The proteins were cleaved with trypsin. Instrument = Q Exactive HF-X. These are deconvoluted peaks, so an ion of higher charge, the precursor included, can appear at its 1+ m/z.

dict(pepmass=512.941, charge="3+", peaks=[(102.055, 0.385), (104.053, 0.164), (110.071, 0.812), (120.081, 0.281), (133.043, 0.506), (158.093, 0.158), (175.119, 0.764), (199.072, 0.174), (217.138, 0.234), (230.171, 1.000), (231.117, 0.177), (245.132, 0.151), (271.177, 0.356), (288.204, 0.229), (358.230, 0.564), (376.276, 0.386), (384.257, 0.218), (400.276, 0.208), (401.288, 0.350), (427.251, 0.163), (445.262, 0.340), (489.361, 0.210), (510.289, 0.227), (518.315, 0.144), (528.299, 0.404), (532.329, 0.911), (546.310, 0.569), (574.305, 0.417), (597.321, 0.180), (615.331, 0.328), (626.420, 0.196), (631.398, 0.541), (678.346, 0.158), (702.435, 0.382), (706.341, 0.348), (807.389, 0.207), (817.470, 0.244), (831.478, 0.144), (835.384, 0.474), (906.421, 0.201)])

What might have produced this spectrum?
* [TMT6plex]-QSTC[Carbamidomethyl]EAVMILR, 99%

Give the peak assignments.
230.171 -> intact tag, 532.329 -> y4+, 175.119 -> y1+, 546.310 -> b3+, 358.230 -> b1+, 631.398 -> y5+, 133.043 -> C(cam) immonium, 835.384 -> b5+, 528.299 -> b3-H2O+, 102.055 -> E immonium, 702.435 -> y6+, 271.177 -> y2-NH3+, 401.288 -> y3+, 706.341 -> b4+, 445.262 -> b2+, 217.138 -> internal MI-CO, 288.204 -> y2+, 384.257 -> y3-NH3+, 807.389 -> a5+, 906.421 -> b6+, 231.117 -> internal VM, 104.053 -> M immonium, 427.251 -> b2-H2O+, 678.346 -> a4+, 158.093 -> y1-NH3+, 245.132 -> internal MI, 518.315 -> a3+, 831.478 -> y7+